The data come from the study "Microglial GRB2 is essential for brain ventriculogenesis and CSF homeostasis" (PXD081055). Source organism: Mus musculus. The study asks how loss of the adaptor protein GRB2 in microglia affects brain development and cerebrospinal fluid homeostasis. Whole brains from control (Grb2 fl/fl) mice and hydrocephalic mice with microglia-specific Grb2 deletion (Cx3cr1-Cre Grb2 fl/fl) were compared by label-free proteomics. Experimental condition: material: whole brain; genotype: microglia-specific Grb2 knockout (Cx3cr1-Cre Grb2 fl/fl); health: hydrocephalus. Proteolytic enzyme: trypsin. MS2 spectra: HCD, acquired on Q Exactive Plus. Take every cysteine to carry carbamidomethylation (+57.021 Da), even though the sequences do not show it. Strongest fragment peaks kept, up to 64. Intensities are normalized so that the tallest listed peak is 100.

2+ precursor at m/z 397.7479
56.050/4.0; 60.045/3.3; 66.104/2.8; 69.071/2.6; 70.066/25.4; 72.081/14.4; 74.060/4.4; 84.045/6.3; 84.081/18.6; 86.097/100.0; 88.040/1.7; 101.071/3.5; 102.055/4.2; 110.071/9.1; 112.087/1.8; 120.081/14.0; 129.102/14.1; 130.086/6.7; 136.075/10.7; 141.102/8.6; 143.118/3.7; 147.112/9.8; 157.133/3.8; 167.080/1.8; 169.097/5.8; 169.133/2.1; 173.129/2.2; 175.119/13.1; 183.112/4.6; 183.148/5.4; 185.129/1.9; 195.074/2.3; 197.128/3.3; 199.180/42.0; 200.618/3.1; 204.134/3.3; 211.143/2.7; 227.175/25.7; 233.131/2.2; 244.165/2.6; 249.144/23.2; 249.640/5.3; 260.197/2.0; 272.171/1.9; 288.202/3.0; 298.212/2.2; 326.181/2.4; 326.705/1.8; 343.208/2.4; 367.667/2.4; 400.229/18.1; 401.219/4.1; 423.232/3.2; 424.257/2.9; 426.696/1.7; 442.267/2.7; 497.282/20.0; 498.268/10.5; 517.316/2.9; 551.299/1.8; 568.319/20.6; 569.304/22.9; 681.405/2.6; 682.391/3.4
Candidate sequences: {"ILAPPGGR[Methyl]": "30%", "something else": "70%"}
Observed mass: 793.481 Da
Assignments: y4 (400.23), y4++ (200.62), y5 (497.28), y5++ (249.14), y6 (568.32), y7 (681.41), b2 (227.18), b3 (298.21), a2 (199.18), internal AP-CO (141.10), internal LA-CO (157.13), internal AP (169.10), internal LA (185.13), P immonium (70.07), L/I immonium (86.10)